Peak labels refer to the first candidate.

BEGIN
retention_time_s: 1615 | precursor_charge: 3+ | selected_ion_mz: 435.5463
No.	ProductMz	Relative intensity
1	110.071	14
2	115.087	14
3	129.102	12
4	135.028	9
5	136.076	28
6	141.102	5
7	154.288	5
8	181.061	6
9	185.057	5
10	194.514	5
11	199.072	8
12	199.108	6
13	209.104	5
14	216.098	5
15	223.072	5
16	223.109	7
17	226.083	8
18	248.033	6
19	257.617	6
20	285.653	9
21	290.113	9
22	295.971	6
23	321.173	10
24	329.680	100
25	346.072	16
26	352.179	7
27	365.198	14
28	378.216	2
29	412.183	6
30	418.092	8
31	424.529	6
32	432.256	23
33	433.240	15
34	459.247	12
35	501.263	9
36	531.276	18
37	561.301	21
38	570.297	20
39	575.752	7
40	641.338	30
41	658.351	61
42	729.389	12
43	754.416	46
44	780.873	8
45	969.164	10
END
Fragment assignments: 433.240: y(4), 570.297: y(5) +H, 285.653: y(5)(2+), 641.338: y(6) +A, 321.173: y(6)(2+), 754.416: y(7) +L, 459.247: y(8)(2+) +Y, 531.276: y(10)(2+) +GS, 129.102: y(1)-H2O, 226.083: b(2)-H2O, 216.098: a(2), 110.071: H immonium, 136.076: Y immonium
Proposed sequence: NEGSYLAHTQGK (99%)
Modified residues: none
Chemical formula: C55H85N17O20
Precursor mass error: +1.1 ppm
Matched intensity: 35%
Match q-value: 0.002
From protein: Splicing factor 3A subunit 2 (SF3A2, Q15428)
Protein's organism: Homo sapiens

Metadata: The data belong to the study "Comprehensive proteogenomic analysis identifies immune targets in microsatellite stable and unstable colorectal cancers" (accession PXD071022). The sample material stems from Homo sapiens. Conditions of this sample: material: primary tumor tissue (colon); clinical group: colorectal adenocarcinoma; extract: HLA class I peptides (W6/32 immunoprecipitation). Enzyme field: none; sample not digested. Mass spectrometer: Orbitrap Ascend.